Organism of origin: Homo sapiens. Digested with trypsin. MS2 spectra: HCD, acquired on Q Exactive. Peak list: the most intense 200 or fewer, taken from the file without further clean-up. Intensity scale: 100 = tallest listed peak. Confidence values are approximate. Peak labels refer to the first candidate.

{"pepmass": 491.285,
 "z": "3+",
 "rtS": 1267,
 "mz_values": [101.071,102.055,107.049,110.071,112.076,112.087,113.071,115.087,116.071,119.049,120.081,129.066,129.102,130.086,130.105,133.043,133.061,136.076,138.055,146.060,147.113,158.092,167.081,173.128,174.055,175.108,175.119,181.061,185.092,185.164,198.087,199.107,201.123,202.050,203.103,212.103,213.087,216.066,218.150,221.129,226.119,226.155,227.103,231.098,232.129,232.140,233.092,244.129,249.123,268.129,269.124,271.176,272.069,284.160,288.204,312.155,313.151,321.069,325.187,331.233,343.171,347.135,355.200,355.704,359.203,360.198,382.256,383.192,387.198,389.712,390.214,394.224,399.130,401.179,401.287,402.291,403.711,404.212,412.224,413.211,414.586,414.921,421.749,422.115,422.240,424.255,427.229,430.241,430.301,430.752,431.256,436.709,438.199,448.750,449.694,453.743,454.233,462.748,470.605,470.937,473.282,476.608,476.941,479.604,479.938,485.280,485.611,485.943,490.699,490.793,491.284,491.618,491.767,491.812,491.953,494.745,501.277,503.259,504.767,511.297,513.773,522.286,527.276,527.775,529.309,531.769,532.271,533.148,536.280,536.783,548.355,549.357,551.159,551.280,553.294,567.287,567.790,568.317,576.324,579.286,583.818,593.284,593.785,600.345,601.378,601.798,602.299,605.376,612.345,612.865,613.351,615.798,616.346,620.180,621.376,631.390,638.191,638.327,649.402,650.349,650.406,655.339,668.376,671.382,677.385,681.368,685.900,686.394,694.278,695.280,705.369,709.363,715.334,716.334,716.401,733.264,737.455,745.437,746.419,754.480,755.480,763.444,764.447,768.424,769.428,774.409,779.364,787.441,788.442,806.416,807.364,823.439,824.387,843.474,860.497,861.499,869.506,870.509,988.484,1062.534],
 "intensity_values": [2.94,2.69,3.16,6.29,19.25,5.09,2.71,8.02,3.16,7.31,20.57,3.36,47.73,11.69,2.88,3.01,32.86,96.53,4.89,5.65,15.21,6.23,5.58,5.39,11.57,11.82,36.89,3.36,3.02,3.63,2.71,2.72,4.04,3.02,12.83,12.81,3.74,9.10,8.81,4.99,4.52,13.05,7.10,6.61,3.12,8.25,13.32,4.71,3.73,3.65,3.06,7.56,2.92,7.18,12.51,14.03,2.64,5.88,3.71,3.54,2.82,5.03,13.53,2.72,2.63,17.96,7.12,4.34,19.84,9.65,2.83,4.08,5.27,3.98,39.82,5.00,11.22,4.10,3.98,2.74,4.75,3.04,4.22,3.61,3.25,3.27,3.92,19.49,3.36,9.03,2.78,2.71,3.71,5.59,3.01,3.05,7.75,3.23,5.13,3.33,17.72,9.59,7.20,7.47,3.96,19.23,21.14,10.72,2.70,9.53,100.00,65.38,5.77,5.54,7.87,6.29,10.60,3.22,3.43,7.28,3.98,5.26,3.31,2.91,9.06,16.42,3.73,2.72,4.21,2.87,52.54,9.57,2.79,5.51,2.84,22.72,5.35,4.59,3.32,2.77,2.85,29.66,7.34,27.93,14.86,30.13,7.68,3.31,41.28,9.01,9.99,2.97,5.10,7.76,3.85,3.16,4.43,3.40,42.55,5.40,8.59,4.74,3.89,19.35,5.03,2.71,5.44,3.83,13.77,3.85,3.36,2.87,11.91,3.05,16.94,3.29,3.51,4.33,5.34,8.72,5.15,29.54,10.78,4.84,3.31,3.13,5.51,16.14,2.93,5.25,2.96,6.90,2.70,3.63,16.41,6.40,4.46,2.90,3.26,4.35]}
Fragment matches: imm. E at 102.06, imm. R-NH3 at 112.09, imm. F at 120.08, y1-NH3 at 158.09, y1 at 175.12, a2 at 203.10, b2-H2O at 213.09, b2 at 231.10, y2-NH3 at 271.18, y2 at 288.20, int(PNT) at 313.15, b6^2+ at 355.20, b6^2+ isotope at 355.70, a3 at 359.20, int(RPK) at 382.26, b3 at 387.20, y3 at 401.29, y3 isotope at 402.29, b7-NH3^2+ at 403.71, b7-NH3^2+ isotope at 404.21, b7^2+ at 412.22, y10^3+ at 414.59, y10^3+ isotope at 414.92, y7-H2O^2+ at 421.75, y7-NH3^2+ at 422.24, y7^2+ at 430.75, y7^2+ isotope at 431.26, b8-H2O^2+ at 453.74, b8-NH3^2+ at 454.23, b8^2+ at 462.75, precursor-H2O^3+ at 485.28, precursor-NH3^3+ at 485.61, precursor-NH3^3+ isotope at 485.94, precursor^3+ at 491.28, precursor^3+ isotope at 491.62, precursor^3+ 2nd isotope at 491.95, int(ERPK) at 511.30, b9-H2O^2+ at 527.28, b9-H2O^2+ isotope at 527.78, b9^2+ at 536.28, b9^2+ isotope at 536.78, y4 at 548.36, y4 isotope at 549.36, b10-H2O^2+ at 583.82, b5 at 612.35, y10-NH3^2+ at 612.87, b5 isotope at 613.35, y10^2+ at 621.38, y5-H2O at 631.39, y5 at 649.40, y5 isotope at 650.41, y11-NH3^2+ at 677.39, y11^2+ at 685.90, y6-H2O at 745.44, y6-NH3 at 746.42, y6 at 763.44, y6 isotope at 764.45, b7-NH3 at 806.42, b7 at 823.44, y7-NH3 at 843.47, y7 at 860.50, y7 isotope at 861.50
Best hit: TERPKPNTFIIR
Probability: 99%
Elemental formula: C66H110N20O18
Explained intensity: 42%
Bonds covered: 10 of 11
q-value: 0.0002